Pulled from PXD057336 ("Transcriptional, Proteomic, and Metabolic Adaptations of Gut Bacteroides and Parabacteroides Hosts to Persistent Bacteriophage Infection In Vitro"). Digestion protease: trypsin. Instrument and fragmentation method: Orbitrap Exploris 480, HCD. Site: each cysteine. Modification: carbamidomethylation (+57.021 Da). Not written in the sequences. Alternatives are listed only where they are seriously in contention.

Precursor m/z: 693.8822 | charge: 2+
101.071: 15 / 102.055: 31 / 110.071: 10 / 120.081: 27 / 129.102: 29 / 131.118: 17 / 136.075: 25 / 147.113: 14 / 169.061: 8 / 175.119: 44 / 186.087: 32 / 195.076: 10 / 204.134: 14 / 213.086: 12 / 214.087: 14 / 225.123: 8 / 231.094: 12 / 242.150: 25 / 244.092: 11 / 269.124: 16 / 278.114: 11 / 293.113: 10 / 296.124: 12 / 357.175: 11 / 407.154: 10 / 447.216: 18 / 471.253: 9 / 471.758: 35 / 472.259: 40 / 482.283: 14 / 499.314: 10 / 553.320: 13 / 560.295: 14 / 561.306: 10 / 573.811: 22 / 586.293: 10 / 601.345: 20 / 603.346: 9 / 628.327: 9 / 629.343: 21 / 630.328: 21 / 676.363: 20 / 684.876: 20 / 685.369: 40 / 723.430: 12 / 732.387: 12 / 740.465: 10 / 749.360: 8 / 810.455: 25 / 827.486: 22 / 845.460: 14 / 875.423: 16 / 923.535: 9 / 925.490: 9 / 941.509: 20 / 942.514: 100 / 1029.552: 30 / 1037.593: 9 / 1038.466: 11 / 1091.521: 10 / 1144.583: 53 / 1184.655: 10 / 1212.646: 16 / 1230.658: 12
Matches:
1. GQFNLSGIAPARR [fairly high, 90%]
Mods: none; Calculated mass: 1385.7528 Da; Precursor mass error: -2.1 ppm; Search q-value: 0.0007; Neutral mass: 1385.750 Da; Residues the ladder does not order: G1-Q2, F3-L5, G7-A9, P10-R12
What each peak is:
101.071	immonium Q
120.081	immonium F
169.061	b2-NH3
175.119	y1
186.087	b2
242.150	int(GIA)
482.283	y4-NH3
499.314	y4
553.320	y5-NH3
601.345	y11(2+)
684.876	prec-H2O(2+)
685.369	prec-NH3(2+)
723.430	y7-NH3
740.465	y7
810.455	y8-NH3
827.486	y8
923.535	y9-NH3
1037.593	y10-NH3
1184.655	y11-NH3
1212.646	b12